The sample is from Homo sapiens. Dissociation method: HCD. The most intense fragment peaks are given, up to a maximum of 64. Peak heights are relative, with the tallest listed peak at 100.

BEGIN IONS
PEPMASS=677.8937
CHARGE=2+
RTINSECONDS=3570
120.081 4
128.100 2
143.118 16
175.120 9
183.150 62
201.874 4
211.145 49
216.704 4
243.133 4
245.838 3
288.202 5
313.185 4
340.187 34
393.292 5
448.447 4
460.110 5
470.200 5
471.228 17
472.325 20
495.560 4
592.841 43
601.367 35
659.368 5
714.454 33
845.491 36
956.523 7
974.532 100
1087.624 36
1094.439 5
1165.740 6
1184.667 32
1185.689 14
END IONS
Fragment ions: 175.120 y1 +R, 288.202 y2 +L, 472.325 y4 +IA, 601.367 y5 +E, 714.454 y6 +L, 845.491 y7 +M, 974.532 y8 +E, 1087.624 y9 +L, 1184.667 y10 +P, 592.841 y10++, 956.523 y8-H2O, 143.118 a2, 183.150 internal-PL-CO, 211.145 internal-PL, 243.133 internal-LE, 340.187 internal-PLE, 471.228 internal-PLEM
First choice: AVPLEMLEIALR, probability 99%
Modified residues: none | Formula: C61H107N15O17S | Calculated mass: 1353.7690 Da | Precursor error: +2.8 ppm | Matched intensity: 88% | Bond coverage: 9 of 11 | Measured neutral mass: 1353.773 Da